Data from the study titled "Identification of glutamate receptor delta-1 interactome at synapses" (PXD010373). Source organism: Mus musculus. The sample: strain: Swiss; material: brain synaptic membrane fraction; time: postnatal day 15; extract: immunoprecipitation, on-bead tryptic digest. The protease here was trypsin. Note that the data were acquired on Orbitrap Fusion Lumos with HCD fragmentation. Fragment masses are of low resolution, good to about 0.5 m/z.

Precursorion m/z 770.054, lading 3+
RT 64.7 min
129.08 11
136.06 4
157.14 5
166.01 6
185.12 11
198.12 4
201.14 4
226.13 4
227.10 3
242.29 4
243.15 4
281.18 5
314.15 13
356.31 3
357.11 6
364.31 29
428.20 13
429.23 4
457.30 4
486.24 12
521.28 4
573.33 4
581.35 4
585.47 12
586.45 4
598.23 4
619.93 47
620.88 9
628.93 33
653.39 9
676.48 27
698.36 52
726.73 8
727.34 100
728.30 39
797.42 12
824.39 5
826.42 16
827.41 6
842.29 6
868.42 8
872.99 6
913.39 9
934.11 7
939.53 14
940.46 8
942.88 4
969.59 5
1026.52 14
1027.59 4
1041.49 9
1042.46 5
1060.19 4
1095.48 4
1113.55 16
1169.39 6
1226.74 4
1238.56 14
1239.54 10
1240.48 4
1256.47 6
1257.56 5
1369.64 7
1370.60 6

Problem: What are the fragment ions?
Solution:
486.24  y5
573.33  y6
727.34  y8
364.31  y8++
826.42  y9
939.53  y10
698.36  y14++
226.13  b3
357.11  b4
428.20  b5
653.39  b7
913.39  b9
1041.49  b10
1169.39  b11
585.47  b11++
1256.47  b12
628.93  b12++
1369.64  b13
868.42  b17++
129.08  y1-H2O
314.15  y3-H2O
1238.56  b12-H2O
619.93  b12-H2O++
676.48  b13-H2O++
198.12  a3
429.23  b5 13C
728.30  y8 13C
827.41  y9 13C
940.46  y10 13C
1042.46  b10 13C
1239.54  b12-H2O 13C
1257.56  b12 13C
1370.60  b13 13C

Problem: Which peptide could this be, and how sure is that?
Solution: APGMAPQMEQQSLLVPGSPGGQK
Confidence: 99%

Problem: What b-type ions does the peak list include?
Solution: b3, b4, b5, b7, b9, b10, b11, b12, b13 and b17.